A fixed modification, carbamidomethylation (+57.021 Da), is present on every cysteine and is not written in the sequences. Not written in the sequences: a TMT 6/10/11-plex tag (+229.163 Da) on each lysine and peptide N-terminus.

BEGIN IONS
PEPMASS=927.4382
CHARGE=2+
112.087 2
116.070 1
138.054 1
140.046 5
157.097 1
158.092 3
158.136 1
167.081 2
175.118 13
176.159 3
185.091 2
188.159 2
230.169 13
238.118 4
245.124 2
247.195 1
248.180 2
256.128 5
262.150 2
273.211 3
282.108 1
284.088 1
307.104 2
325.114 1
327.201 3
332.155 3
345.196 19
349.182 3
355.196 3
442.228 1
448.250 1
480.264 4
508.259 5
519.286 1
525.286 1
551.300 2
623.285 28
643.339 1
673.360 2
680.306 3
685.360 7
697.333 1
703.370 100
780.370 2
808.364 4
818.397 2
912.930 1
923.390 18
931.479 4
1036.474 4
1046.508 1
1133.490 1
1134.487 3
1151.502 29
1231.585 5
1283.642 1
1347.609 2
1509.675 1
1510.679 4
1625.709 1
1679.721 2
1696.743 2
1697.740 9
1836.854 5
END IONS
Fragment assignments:
y1 +R 175.118
y2 +S 262.150
y3 +S 349.182
y4 +V 448.250
y5 +A 519.286
y7 +PS 703.370
y8 +D 818.397
y9 +I 931.479
y10 +D 1046.508
y12 +GQ 1231.585
y14 +YD 1509.675
b1 +D 345.196
b2 +Y 508.259
b3 +D 623.285
b4 +G 680.306
b5 +Q 808.364
b6 +D 923.390
b7 +I 1036.474
b8 +D 1151.502
y1-17 158.092
y2-17 245.124
y3-17 332.155
y7-18 685.360
b8-18 1133.490
a2 480.264
a5 780.370
internal PS-28 157.097
internal PS-18 167.081
internal PS 185.091
internal PSA-18 238.118
internal PSA 256.128
internal PSAV 355.196
internal PSAVS 442.228
Imm-R-17 112.087
cleaved tag 230.169
Likeliest peptide: DYDGQDIDPSAVSSR (secure)
Modified residues: only the fixed ones; Chemical formula: C74[13C]4H121N20[15N]O31; Precursor mass error: -1.3 ppm; Share of listed intensity explained: 82%; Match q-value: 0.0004; Source protein: Septin-type G domain-containing protein (NEMVEDRAFT_v1g240575, A7RTI7); Location: 219-233; Measured neutral mass: 1852.862 Da; Residues the ladder does not order: P9-S10

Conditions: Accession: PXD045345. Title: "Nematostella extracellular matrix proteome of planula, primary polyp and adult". The analysed material came from Nematostella vectensis. The sample: material: decellularized mesoglea (extracellular matrix). Proteins were cut into peptides with trypsin. Data were collected on Q Exactive.